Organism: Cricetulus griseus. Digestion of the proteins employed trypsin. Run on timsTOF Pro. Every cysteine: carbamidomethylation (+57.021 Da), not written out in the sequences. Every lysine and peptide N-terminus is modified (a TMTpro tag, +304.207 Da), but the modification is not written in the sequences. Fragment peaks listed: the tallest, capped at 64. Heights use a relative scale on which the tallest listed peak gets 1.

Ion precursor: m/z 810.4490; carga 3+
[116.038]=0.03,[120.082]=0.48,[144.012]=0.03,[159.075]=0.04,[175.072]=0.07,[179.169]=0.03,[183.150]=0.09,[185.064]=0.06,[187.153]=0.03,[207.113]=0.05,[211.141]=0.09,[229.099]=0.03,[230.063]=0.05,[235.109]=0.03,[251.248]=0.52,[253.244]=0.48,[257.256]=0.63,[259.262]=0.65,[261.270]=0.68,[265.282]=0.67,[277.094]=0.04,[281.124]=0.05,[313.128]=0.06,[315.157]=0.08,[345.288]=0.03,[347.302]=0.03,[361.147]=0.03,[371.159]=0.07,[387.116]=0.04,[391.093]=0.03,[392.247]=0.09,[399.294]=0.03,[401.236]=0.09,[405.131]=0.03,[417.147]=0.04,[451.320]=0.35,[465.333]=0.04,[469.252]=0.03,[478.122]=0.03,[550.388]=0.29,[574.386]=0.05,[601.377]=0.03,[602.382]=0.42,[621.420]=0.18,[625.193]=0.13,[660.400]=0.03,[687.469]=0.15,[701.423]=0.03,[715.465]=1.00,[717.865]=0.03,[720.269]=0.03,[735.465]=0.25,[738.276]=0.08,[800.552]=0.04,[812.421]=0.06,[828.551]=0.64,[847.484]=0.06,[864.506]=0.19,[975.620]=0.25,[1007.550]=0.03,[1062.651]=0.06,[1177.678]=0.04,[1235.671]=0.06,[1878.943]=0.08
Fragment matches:
451.320 → y(1) +K
550.388 → y(2) +V
621.420 → y(3) +A
735.465 → y(4) +N
864.506 → y(5) +E
392.247 → b(1) +S
602.382 → b(3) +PL
715.465 → b(4) +I
828.551 → b(5) +I
975.620 → b(6) +F
1062.651 → b(7) +S
1177.678 → b(8) +D
847.484 → y(5)-NH3
574.386 → a(3)
687.469 → a(4)
800.552 → a(5)
207.113 → FS-CO internal
235.109 → FS internal
391.093 → DCD internal
478.122 → SDCD internal
120.082 → F immonium
Likeliest peptide: SPLIIFSDCDLENAVK
Est. probability: 0.99
Close rivals: none
Error: +3.4 ppm; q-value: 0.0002; Neutral mass: 2428.325 Da; Residues the ladder does not order: P2-L3, C9-L11